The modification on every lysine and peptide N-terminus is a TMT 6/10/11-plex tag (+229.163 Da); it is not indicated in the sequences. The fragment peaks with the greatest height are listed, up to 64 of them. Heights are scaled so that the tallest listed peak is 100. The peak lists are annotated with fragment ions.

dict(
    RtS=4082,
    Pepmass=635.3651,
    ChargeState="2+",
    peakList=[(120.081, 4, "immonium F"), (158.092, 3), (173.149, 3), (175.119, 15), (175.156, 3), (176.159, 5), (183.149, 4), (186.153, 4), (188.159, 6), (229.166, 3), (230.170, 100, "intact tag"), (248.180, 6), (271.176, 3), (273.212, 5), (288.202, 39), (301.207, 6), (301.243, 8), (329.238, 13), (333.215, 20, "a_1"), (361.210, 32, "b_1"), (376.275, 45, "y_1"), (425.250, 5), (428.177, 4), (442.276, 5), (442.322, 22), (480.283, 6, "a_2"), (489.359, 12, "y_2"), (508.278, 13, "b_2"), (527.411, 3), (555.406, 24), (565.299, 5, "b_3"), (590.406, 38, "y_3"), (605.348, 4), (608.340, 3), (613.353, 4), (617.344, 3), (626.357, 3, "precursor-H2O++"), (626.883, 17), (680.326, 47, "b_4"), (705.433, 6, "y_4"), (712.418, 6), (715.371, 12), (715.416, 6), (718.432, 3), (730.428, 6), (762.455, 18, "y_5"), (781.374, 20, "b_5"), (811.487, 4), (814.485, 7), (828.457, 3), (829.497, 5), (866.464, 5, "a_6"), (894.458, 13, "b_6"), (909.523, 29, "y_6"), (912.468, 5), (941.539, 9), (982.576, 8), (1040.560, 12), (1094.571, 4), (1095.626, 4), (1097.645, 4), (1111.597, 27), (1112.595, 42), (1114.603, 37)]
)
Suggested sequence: MFGDTIK
Certainty: very strong, 99%
Other contenders: nothing close
Chemical formula: C52[13C]8H98N10[15N]2O15S; Cleavages seen: 6 of 6; Protein: Insulin receptor substrate 53 kDa, isoform A (IRSp53, Q8IQE6); Protein positions: 494-500; Neutral mass: 1268.716 Da

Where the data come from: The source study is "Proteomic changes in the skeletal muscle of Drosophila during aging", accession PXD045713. The biological source of the sample is Drosophila melanogaster. Experimental condition: run type: fraction series; strain: w1118; material: thorax (skeletal muscle), male; mixed conditions: age 1 week and 8 weeks; fraction: 2. Proteins were subjected to digestion with trypsin. Fragmentation was carried out by HCD, with Orbitrap Fusion as the instrument.